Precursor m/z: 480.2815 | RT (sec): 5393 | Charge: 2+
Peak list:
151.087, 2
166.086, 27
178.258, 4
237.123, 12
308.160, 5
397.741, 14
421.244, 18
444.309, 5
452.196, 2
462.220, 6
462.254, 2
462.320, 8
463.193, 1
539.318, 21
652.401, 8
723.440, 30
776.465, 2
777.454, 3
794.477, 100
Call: NPTLILAAF
Probability correct: 95%
Elemental formula: C46H74N10O12; Theoretical neutral mass: 958.5488 Da; Intensity explained: 84%; Cleavages seen: 4 of 8; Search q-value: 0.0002; From protein: Procathepsin L (CTSL, P07711); Neutral mass: 958.548 Da; Residues the ladder does not order: N1-I5
Identified fragments:
166.086,y1
237.123,y2
308.160,y3
421.244,y4
539.318,b5
652.401,b6
723.440,b7
776.465,b8-18
777.454,b8-17
794.477,b8

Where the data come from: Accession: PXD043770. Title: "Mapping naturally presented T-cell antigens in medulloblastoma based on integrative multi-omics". Organism(s): Homo sapiens. Sample details: material: brain tumor tissue; clinical group: medulloblastoma; extract: HLA class I immunoprecipitation (W6/32). Protease: none. Spectra were acquired by CID fragmentation; the instrument was Orbitrap Fusion Lumos.